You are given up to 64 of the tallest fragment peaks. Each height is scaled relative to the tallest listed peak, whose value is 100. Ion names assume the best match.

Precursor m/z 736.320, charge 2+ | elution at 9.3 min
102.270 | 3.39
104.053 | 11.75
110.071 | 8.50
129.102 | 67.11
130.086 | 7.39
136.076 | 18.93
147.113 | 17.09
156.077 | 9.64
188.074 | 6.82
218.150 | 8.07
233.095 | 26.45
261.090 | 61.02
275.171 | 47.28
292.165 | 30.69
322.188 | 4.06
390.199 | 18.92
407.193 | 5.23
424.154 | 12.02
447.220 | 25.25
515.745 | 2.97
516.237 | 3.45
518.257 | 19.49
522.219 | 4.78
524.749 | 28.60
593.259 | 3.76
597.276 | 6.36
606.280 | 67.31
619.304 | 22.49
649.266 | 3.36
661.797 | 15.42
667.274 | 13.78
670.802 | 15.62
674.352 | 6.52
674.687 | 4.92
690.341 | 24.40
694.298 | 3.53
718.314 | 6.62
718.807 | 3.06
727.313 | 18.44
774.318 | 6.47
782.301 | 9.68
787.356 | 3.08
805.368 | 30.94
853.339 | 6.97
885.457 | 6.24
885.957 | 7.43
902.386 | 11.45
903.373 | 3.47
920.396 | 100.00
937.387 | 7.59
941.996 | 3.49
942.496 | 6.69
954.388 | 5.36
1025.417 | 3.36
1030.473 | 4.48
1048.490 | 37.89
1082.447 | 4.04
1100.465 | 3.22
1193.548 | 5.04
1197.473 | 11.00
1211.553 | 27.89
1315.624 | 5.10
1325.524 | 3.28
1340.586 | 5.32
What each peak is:
147.11,y1
218.15,y2
275.17,y3
390.20,y4
447.22,y5
518.26,y6
619.30,y7
690.34,y8
805.37,y9
920.40,y10
1048.49,y11
524.75,y11²⁺
1211.55,y12
606.28,y12²⁺
1340.59,y13
670.80,y13²⁺
261.09,b2
424.15,b3
667.27,b5
782.30,b6
853.34,b7
954.39,b8
1025.42,b9
1082.45,b10
1197.47,b11
1325.52,b13
129.10,y1-H2O
130.09,y1-NH3
787.36,y9-H2O
902.39,y10-H2O
903.37,y10-NH3
1030.47,y11-H2O
515.75,y11-H2O²⁺
516.24,y11-NH3²⁺
1193.55,y12-H2O
597.28,y12-H2O²⁺
661.80,y13-H2O²⁺
649.27,b5-H2O
233.10,a2
727.31,p-H2O²⁺
292.17,YK internal
407.19,YKD internal
522.22,YKDD internal
104.05,M immonium
136.08,Y immonium
Top candidate: MEYKDDATAGN[Deamidated]GAK [99%]
Molecular formula: C60H94N16O25S
Calculated monoisotopic mass: 1470.6297 Da
Share of listed intensity explained: 89%
Protein match: Phosphoribosylaminoimidazole-succinocarboxamide synthase (purC, B2UP00)
Location: 23-36
Species: Akkermansia muciniphila

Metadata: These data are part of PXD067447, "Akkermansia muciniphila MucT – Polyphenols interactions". Organism: Akkermansia muciniphila ATCC BAA-835. Digestion of the proteins employed trypsin. Instrument: Orbitrap Exploris 480; fragmentation: HCD.